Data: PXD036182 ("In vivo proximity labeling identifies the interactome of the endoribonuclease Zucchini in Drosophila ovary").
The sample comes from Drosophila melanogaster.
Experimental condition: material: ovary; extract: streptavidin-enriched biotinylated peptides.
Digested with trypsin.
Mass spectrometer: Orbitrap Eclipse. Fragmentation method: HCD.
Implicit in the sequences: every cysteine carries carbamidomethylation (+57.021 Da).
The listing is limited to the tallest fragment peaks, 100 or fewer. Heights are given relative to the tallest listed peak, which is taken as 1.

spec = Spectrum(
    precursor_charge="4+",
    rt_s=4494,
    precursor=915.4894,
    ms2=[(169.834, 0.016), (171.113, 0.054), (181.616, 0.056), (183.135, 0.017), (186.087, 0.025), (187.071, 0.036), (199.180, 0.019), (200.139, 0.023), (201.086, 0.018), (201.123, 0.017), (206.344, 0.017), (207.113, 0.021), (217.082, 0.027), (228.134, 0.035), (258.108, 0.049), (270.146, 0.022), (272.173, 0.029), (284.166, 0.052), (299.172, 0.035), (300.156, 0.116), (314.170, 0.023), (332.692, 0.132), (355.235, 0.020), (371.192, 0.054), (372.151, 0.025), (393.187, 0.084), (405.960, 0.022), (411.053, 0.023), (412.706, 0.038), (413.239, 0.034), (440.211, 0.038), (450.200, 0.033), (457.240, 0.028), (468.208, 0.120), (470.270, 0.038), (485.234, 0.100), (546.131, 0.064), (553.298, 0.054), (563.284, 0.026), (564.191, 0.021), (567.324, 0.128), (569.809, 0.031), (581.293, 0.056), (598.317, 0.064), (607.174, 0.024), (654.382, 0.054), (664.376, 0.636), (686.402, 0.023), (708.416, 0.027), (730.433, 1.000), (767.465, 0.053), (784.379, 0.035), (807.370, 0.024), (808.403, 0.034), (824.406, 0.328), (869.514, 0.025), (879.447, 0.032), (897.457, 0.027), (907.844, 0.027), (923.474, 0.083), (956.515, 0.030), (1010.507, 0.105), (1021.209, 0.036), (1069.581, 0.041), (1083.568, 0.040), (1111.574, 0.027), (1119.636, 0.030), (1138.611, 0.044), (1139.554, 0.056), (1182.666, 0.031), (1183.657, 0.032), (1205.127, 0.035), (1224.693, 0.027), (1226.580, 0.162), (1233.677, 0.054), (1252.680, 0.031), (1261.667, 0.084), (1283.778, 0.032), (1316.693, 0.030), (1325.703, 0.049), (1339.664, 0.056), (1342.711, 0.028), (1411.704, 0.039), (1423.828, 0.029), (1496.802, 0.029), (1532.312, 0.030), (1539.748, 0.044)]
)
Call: LGEANIADIIQLLEAKEGKIEAISESVCPPPTPR
ID confidence: 99%
Also possible: none close
Mods: only the fixed ones
Calculated monoisotopic mass: 3657.9288 Da
Precursor error: -0.1 ppm
Protein's organism: Drosophila melanogaster
Precursor neutral mass: 3657.928 Da
Ion assignments:
664.376,y6
824.406,y7
1226.580,y11
332.692,y6^2+
567.324,y5
468.208,b5-17
300.156,b3
1010.507,y9
485.234,b5
923.474,y8
598.317,b6
1339.664,y12
581.293,b6-17
1139.554,y10
371.192,b4
1233.677,b12-18
171.113,b2
284.166,y5^2+
258.108,internal GEA
1138.611,b11
1539.748,y14
1083.568,y20^2+
412.706,y7^2+
470.270,y4
1021.209,y28^3+
187.071,internal GE
299.172,internal ANI
784.379,b8
228.134,internal NI
413.239,internal IADI
879.447,b9-18
1316.693,b25-17^2+
272.173,y2
457.240,a5
217.082,internal SE
897.457,b9
372.151,internal GEAN
186.087,internal AN
200.139,internal AK
314.170,internal LEA
355.235,internal IIQ
201.086,internal EA
201.123,internal IS